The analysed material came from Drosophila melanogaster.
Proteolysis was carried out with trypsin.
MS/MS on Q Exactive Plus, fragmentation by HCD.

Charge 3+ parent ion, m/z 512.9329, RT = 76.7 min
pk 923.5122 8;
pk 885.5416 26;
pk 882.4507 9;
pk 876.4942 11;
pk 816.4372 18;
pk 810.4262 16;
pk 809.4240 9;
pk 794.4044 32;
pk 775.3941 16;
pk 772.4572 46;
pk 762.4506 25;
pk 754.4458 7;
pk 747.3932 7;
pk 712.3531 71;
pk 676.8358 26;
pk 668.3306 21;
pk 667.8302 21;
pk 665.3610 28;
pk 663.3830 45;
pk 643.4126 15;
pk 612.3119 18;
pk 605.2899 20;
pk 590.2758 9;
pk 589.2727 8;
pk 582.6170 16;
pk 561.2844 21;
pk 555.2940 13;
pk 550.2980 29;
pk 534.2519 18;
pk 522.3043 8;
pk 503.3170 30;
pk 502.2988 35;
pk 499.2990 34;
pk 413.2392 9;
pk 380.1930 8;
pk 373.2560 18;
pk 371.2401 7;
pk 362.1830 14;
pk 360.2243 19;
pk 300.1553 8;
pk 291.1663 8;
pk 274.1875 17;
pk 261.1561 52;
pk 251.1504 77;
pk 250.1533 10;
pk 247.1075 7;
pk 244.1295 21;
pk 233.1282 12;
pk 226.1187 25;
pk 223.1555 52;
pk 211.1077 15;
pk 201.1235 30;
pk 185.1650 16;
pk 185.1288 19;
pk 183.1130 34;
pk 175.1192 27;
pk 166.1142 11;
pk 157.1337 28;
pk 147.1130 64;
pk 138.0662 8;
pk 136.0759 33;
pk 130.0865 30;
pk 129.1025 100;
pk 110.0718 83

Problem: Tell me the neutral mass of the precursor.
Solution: Result 1535.777 Da; calc: (m/z − 1.00728) × 3.

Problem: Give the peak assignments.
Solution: 147.1130 [y1 +K], 882.4507 [y6], 555.2940 [y9²⁺ +GGI], 612.3119 [y10²⁺ +N], 676.8358 [y11²⁺ +E], 712.3531 [y12²⁺ +A], 185.1288 [b2 +IA], 129.1025 [y1-H2O], 130.0865 [y1-NH3], 667.8302 [y11-H2O²⁺], 157.1337 [a2], 362.1830 [int(IHE-H2O)], 380.1930 [int(IHE)], 110.0718 [immonium H], 668.3306 [y11-H2O²⁺ iso1]

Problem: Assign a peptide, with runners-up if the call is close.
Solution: IAENGGIHELC[Nethylmaleimide]KK (high, 99%)
Looks chimeric with: EVEYEVVR (2+, m/z 511.76): 175.1192 [y1], 274.1875 [y2], 373.2560 [y3], 502.2988 [y4], 665.3610 [y5], 794.4044 [y6]